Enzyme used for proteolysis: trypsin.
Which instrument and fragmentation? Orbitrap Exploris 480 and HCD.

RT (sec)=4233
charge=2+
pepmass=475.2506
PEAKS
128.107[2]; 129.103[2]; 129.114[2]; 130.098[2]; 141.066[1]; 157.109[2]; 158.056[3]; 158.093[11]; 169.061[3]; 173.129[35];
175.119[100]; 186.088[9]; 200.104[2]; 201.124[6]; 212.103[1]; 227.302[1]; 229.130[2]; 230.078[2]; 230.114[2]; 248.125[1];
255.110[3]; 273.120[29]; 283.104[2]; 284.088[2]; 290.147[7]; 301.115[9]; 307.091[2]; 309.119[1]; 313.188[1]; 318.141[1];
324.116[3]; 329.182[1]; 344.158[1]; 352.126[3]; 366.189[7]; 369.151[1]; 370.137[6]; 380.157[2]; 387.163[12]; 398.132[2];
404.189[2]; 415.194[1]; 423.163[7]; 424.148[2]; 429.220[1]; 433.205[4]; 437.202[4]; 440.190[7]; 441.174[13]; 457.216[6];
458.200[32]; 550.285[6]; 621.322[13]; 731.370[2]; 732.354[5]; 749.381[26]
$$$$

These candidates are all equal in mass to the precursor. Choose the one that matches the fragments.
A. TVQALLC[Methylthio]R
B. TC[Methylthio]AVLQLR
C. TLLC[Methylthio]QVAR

Option A. The counts of b and y ions that match are 8 for A, 1 for B and 1 for C.

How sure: secure, 99%
Peak identities: R immonium at 129.11 | y1-H2O+ at 157.11 | y1-NH3+ at 158.09 | a2+ at 173.13 | y1+ at 175.12 | QA internal at 200.10 | b2+ at 201.12 | y2-NH3+ at 307.09 | QAL internal at 313.19 | y2+ at 324.12 | b3+ at 329.18 | y3+ at 437.20 | y4+ at 550.29 | y5+ at 621.32 | y6-NH3+ at 732.35 | y6+ at 749.38